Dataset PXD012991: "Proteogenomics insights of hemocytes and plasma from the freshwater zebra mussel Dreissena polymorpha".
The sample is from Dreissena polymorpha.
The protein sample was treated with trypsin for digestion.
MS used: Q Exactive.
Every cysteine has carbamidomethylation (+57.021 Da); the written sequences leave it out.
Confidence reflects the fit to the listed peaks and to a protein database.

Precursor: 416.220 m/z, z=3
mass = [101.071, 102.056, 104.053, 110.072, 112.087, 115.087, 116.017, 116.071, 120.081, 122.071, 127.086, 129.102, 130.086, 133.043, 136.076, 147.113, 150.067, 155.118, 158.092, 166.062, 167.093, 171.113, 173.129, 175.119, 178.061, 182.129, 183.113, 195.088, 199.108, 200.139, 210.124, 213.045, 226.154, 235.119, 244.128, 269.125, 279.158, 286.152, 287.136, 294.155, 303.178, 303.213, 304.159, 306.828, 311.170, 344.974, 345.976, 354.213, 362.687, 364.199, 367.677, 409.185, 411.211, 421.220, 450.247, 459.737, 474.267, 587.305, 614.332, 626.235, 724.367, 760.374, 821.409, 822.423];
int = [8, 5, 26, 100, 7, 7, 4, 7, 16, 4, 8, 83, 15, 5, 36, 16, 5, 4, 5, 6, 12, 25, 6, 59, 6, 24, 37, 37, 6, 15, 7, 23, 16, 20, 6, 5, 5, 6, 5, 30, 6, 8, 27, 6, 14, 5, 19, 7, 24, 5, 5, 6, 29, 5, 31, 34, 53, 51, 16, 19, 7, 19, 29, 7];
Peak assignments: 110.072 is imm(H), 175.119 is y(1), 587.305 is y(4), 459.737 is y(7)++, 450.247 is y(3), 294.155 is y(4)++, 411.211 is y(6)++, 821.409 is y(6), 171.113 is int TP-CO, 362.687 is y(5)++, 235.119 is int PH, 120.081 is imm(F), 200.139 is a(2), 311.170 is b(3)-H2O, 101.071 is a(1), 724.367 is y(5), 210.124 is b(2)-H2O, 112.087 is imm(R-NH3), 199.108 is int TP, 286.152 is y(2)-NH3, 303.178 is y(2), 306.828 is y(7)+++, 158.092 is y(1)-NH3
Matches:
1. QVTPPHHFQR 99%
Chemical formula: C56H83N19O14
Backbone bonds with an ion: 7 of 9
Protein: non-specific serine/threonine protein kinase (DPMN_155903, A0A9D4FTF0)
Species: Dreissena polymorpha
Measured neutral mass: 1245.638 Da